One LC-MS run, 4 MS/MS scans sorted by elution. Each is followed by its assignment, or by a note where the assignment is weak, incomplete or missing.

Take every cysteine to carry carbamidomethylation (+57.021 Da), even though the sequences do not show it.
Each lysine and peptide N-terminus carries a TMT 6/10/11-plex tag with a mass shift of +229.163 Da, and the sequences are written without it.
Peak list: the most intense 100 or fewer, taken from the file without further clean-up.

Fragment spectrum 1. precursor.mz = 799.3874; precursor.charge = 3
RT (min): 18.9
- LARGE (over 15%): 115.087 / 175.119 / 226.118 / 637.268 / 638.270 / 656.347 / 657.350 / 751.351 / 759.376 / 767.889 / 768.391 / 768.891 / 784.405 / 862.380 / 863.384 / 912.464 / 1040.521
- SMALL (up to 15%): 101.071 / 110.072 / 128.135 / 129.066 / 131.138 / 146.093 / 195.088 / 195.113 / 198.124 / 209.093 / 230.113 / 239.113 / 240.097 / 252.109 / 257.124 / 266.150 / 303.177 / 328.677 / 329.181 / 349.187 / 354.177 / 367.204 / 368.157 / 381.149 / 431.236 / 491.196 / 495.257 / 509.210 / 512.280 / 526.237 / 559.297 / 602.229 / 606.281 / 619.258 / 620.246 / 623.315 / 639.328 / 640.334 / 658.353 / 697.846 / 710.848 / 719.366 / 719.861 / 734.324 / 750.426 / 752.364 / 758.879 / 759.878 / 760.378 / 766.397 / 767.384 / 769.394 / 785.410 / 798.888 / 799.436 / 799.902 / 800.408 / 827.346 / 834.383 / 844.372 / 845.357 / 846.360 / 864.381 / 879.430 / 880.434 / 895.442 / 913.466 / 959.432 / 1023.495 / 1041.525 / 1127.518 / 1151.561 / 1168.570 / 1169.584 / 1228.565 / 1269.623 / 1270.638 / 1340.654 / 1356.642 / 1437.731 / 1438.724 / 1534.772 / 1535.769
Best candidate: unknown

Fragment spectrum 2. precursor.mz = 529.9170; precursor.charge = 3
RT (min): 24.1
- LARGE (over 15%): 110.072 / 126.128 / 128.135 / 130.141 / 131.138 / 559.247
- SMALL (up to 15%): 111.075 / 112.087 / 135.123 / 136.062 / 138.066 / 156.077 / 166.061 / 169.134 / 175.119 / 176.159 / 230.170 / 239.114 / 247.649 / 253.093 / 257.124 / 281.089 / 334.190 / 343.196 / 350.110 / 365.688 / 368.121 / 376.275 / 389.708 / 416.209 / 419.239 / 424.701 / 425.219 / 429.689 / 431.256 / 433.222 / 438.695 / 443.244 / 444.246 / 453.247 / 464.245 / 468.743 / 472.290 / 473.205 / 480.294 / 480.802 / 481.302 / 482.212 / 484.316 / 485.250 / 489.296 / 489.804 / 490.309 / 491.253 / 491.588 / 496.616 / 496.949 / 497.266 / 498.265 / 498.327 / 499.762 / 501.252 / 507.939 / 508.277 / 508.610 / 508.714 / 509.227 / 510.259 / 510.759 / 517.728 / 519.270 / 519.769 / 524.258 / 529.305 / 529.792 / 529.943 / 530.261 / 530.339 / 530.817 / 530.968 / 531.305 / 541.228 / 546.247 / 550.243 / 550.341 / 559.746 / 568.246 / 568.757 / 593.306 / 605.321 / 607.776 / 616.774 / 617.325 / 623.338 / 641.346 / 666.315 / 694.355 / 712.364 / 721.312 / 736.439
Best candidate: GSS(ph)PTHSATPVHT
Chance of being right: 0.70
Could also be: GS(ph)SPTHSATPVHT [0.15]; GSSPT(ph)HSATPVHT [0.05]
These differ only in where the modification sits.
Explained peaks for the first candidate: imm H at 110.072, imm H isotope at 111.075, reporter at 126.128, reporter at 128.135, reporter at 130.141, reporter at 131.138, whole tag at 230.170, y2-H2O+ at 239.114, y2+ at 257.124, internal PVH at 334.190, b6-H3PO4++ at 389.708, y8-H2O++ at 416.209, y8++ at 425.219, b6-H2O++ at 429.689, b7-H3PO4++ at 433.222, b6++ at 438.695, b3-H3PO4+ at 443.244, b3-H3PO4+ isotope at 444.246, y4+ at 453.247, b8-H3PO4++ at 468.743, b7-H2O++ at 473.205, b7++ at 482.212, precursor-H3PO4+++ at 497.266, b8++ at 517.728, b9-H3PO4++ at 519.270, b9-H3PO4++ isotope at 519.769, y10++ at 524.258, b3+ at 541.228, b9-H2O++ at 559.247, b9-H2O++ isotope at 559.746, b9++ at 568.246, b10-H2O++ at 607.776, b10++ at 616.774, b11-H3PO4++ at 617.325, b5-H3PO4+ at 641.346, b11++ at 666.315, y7-H2O+ at 694.355, y7+ at 712.364, b5-H2O+ at 721.312

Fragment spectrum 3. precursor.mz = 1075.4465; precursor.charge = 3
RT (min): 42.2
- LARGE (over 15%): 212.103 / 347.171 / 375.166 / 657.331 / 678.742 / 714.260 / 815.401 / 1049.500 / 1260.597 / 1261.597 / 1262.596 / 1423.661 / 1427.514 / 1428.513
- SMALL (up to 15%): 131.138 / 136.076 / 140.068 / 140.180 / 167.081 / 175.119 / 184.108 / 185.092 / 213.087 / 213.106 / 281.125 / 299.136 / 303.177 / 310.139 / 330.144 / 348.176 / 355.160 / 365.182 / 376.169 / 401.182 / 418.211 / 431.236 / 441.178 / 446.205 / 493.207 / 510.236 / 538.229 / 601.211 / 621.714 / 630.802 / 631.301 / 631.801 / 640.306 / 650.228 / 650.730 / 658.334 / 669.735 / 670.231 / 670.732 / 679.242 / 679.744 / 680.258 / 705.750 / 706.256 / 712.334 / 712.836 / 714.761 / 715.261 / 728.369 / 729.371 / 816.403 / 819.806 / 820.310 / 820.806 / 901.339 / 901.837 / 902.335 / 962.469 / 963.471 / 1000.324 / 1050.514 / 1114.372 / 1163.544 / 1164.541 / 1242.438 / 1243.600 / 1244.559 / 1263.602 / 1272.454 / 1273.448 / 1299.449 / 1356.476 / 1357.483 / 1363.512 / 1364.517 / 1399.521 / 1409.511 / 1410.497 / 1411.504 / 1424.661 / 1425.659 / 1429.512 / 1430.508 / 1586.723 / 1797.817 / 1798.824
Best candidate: MCM(ox)HDNQGGAPNY(ph)YPNSFSAPEQQR
Chance of being right: 0.45
Could also be: M(ox)CMHDNQGGAPNY(ph)YPNSFSAPEQQR [0.35]; MCMHDNQGGAP(ox)NY(ph)YPNSFSAPEQQR [0.05]
These differ only in where the modification sits.
Explained peaks for the first candidate: reporter at 131.138, imm Y at 136.076, y1+ at 175.119, internal PNS-H2O at 281.125, internal PNS at 299.136, y2+ at 303.177, internal PEQ at 355.160, internal YPN at 375.166, internal YPN isotope at 376.169, y3+ at 431.236, internal PNSF at 446.205, y11++ at 630.802, y11++ isotope at 631.301, y11++ 2nd isotope at 631.801, y5-NH3+ at 640.306, y5+ at 657.331, y5+ isotope at 658.334, y12++ at 712.334, y12++ isotope at 712.836, y6+ at 728.369, y6+ isotope at 729.371, y7+ at 815.401, y7+ isotope at 816.403, b13++ at 901.339, b13++ isotope at 901.837, b13++ 2nd isotope at 902.335, y8+ at 962.469, y8+ isotope at 963.471, y9+ at 1049.500, y10+ at 1163.544, y10+ isotope at 1164.541, y11+ at 1260.597, y11+ isotope at 1261.597, y11+ 2nd isotope at 1262.596, y11+ 3rd isotope at 1263.602, y12+ at 1423.661, y12+ isotope at 1424.661, y12+ 2nd isotope at 1425.659

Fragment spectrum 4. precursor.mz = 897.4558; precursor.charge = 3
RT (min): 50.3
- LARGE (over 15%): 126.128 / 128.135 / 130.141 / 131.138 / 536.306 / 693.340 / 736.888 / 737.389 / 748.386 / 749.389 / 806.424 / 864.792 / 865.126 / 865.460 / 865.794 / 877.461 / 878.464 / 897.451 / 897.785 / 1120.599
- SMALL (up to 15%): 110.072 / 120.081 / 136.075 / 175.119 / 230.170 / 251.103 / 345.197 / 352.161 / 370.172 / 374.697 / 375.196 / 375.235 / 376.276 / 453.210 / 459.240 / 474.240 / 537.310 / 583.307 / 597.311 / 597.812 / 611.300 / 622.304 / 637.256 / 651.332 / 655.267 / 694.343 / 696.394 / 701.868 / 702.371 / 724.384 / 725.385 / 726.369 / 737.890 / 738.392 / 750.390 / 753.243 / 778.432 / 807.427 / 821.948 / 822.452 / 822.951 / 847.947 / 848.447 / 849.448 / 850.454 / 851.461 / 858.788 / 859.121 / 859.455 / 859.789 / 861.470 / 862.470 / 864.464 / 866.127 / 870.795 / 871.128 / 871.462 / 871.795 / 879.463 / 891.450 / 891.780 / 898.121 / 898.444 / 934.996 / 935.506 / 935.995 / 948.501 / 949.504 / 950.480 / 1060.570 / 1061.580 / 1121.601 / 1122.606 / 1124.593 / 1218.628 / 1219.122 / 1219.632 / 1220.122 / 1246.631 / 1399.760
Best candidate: GGDYALAPGSQSSEMSLRDCK at M+3
Chance of being right: 0.98
Calculated mass: 2686.3096 Da
Explained peaks: reporter at 126.128, reporter at 128.135, reporter at 130.141, reporter at 131.138, imm Y at 136.075, whole tag at 230.170, internal PGSQ at 370.172, y1+ at 376.276, b3+ at 459.240, y2+ at 536.306, y2+ isotope at 537.310, b4+ at 622.304, y3+ at 651.332, b5+ at 693.340, b5+ isotope at 694.343, a6+ at 778.432, b6+ at 806.424, b6+ isotope at 807.427, b7+ at 877.461, b7+ isotope at 878.464, b7+ 2nd isotope at 879.463, a11+ at 1218.628, a11+ isotope at 1219.632, b11+ at 1246.631

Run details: The origin of the sample is Mus musculus. Conditions of this sample: material: liver; extract: phosphopeptides (IMAC enrichment). Proteolytic enzyme: trypsin. How were the spectra acquired? On Q Exactive Plus, using HCD.